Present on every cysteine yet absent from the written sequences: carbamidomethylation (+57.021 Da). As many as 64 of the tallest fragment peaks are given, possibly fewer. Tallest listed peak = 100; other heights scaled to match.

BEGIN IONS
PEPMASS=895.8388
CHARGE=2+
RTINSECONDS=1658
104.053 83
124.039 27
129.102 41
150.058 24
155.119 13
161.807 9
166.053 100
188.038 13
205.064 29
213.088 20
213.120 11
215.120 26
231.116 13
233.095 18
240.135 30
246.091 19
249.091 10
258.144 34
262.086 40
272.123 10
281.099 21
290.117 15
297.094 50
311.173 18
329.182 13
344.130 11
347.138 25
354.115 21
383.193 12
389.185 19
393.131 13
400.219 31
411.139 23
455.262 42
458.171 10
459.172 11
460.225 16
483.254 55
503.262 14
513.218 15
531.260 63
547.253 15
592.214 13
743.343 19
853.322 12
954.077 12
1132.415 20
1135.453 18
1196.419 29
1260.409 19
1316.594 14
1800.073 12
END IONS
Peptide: KEAAMPDM(ox)GGMGGMGGMM(ox) (0.50); else KEAAMPDMGGM(ox)GGMGGMM(ox) (0.40)
The fragments leave the site open.
Protein: Chaperonin GroEL (groL, A0ABD4KMS5)
Annotation, taking the likeliest candidate: [(104.05, "immonium M"), (166.05, "y1"), (205.06, "internal-M(ox)G"), (213.09, "internal-PD"), (233.10, "y2-CH4SO"), (240.14, "b2-H2O"), (246.09, "internal-GGM"), (258.14, "b2"), (262.09, "internal-M(ox)GG"), (272.12, "internal-EAA"), (290.12, "y3-CH4SO"), (297.09, "y2"), (311.17, "b3-H2O"), (329.18, "b3"), (344.13, "internal-MPD"), (347.14, "y4-CH4SO"), (354.12, "y3"), (383.19, "b4-NH3"), (400.22, "b4"), (411.14, "y4"), (503.26, "a5"), (531.26, "b5"), (743.34, "b7"), (1135.45, "b11"), (1196.42, "y13-CH4SO"), (1260.41, "y13")]

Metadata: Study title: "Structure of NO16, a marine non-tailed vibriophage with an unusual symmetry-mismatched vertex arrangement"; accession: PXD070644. The study's record names Vibrio anguillarum and Elsinorevirus NO16. Sample conditions: material: SDS-PAGE gel band (60 kDa) of purified phage preparation; extract: in-gel trypsin digestion. The digest was prepared with trypsin. Fragmentation was carried out by HCD, with Orbitrap Exploris 240 as the instrument.